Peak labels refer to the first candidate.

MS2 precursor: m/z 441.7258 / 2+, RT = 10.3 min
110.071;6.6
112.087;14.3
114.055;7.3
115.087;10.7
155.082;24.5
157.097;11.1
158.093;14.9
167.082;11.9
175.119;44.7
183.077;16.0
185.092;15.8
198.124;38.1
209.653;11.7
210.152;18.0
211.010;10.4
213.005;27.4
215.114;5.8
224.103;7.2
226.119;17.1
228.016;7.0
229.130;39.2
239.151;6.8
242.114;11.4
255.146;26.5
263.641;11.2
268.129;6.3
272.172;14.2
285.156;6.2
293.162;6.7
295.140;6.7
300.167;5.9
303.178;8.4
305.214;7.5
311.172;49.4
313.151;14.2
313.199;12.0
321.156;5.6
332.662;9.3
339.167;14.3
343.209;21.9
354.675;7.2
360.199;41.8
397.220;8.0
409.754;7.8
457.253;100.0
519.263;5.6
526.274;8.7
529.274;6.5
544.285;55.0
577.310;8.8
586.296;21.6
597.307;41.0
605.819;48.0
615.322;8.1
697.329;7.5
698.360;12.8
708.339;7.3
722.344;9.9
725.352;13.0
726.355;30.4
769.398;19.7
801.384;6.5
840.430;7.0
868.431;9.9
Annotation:
112.087	imm(R-NH3)
114.055	b1
157.097	a2
158.093	y1-NH3
167.082	b2-H2O
175.119	y1
185.092	b2
226.119	APG internal
255.146	y2-NH3
263.641	y5-H2O(2+)
272.172	y2
311.172	a4
321.156	b4-H2O
339.167	b4
343.209	y3
526.274	y5-H2O
544.285	y5
698.360	y7
708.339	b8
769.398	y8
Sequence: [+42.0106]-AAPGNSAPR
Posterior probability: 98%
Chemical formula: C36H59N13O13
Bonds covered: 6 of 8
Protein: SCAN domain-containing protein 1 (Gm35953, A0ABA7IXG3)
Protein positions: 2-10
Species: Mus musculus
Measured neutral mass: 881.437 Da
Residues whose order the peaks leave open: P3-G4, N5-S6

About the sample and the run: In terms of species, the sample is from Mus musculus. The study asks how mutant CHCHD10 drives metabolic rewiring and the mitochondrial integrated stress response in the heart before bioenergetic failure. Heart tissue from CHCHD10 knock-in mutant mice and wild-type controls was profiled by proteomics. Experimental condition: material: heart. Proteins were subjected to digestion with trypsin. For these measurements the instrument was Orbitrap Fusion Lumos and fragmentation was done by HCD.